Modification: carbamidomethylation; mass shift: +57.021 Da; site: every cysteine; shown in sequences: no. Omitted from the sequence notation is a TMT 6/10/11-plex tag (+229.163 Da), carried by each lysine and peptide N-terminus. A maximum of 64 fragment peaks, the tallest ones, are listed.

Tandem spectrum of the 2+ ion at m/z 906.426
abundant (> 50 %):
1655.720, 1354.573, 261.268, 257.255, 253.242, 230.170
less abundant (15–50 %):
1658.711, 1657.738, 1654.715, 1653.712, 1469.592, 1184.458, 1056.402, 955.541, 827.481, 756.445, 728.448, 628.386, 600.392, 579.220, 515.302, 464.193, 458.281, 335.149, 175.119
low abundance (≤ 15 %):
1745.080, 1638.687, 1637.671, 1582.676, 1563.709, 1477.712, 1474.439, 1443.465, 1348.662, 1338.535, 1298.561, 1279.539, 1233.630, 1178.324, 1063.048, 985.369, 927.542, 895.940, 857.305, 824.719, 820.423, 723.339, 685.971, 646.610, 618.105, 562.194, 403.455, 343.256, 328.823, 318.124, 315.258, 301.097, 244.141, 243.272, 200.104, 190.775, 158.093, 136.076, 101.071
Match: LDGLQAQYDDECR (0.99)
Modifications: only the fixed ones
Matched intensity: 57%
Bond coverage: 11 of 12
Source protein: Uncharacterized protein (MGAL_10B077567, A0A8B6HIW0)
Protein positions: 367-379
Taxon: Mytilus galloprovincialis
Annotation: 101.071 Q immonium, 136.076 Y immonium, 158.093 y1-17, 175.119 y1, 200.104 internal QA, 230.170 cleaved tag, 315.258 a1, 318.124 y2-17, 335.149 y2, 343.256 b1, 458.281 b2, 464.193 y3, 515.302 b3, 562.194 y4-17, 579.220 y4, 600.392 a4, 628.386 b4, 728.448 a5, 756.445 b5, 827.481 b6, 857.305 y6, 927.542 a7, 955.541 b7, 985.369 y7, 1056.402 y8, 1184.458 y9, 1233.630 b9, 1279.539 y10-18, 1348.662 b10, 1354.573 y11, 1469.592 y12, 1477.712 b11

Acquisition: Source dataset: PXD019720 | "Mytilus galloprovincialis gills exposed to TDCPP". The specimen is from Mytilus galloprovincialis. Experimental condition: run type: fraction series; material: gills; mixed conditions: control, solvent control (acetone) and TDCPP 10 µg/L at 7 and 28 days; extract: high pH reversed-phase peptide fraction; fraction: fraction 1. Proteolysis: trypsin. Mass spectrometer used: LTQ Orbitrap Elite.